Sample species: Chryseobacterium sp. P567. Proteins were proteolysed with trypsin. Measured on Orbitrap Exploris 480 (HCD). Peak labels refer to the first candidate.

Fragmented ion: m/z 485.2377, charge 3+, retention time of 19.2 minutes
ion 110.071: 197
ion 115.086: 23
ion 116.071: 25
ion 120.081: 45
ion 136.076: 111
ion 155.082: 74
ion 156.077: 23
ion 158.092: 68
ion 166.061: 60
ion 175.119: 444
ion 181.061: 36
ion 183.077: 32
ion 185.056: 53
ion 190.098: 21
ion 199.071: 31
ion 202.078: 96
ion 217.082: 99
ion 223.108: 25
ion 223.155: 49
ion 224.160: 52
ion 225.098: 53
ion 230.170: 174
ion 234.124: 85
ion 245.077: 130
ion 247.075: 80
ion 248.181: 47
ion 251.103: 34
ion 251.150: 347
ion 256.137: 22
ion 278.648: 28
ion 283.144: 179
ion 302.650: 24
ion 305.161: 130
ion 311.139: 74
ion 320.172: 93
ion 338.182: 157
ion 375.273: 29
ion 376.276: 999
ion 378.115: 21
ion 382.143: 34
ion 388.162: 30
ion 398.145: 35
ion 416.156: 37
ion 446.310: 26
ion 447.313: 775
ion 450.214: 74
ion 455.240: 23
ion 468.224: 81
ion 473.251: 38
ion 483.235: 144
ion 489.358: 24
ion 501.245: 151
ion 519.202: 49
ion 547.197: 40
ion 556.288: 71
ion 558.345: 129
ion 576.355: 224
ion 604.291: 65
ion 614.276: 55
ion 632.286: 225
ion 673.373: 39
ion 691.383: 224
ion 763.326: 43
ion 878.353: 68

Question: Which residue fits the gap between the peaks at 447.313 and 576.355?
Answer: Difference 129.042, in line with glutamate (E) (residue mass 129.043).

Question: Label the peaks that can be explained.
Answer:
  376.28 y1
  447.31 y2
  224.16 y2^2
  576.36 y3
  691.38 y4
  251.15 b2
  338.18 b3
  501.25 b4
  632.29 b5
  763.33 b6
  878.35 b7
  558.35 y3-H2O
  673.37 y4-H2O
  320.17 b3-H2O
  483.24 b4-H2O
  614.28 b5-H2O
  223.16 a2
  473.25 a4
  604.29 a5
  217.08 int. DE-CO
  223.11 int. SY-CO
  225.10 int. HS
  245.08 int. DE
  247.08 int. MD
  251.10 int. SY
  378.12 int. MMD
  382.14 int. SYM
  388.16 int. HSY
  519.20 int. HSYM
  110.07 Imm-H
  136.08 Imm-Y
  230.17 whole tag

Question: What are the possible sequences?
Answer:
1) LHSYMMDEAK[+229.1629]	0.99

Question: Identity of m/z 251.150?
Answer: The identity of the m/z 251.150 peak is b2: the first 2 residues (LH), charge 1+.

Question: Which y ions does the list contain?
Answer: y1, y2, y3 and y4.

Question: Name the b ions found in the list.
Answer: b2, b3, b4, b5, b6 and b7.

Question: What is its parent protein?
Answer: Amidophosphoribosyltransferase (purF, A0A411DMR0, Chryseobacterium indologenes), residues 269 to 278.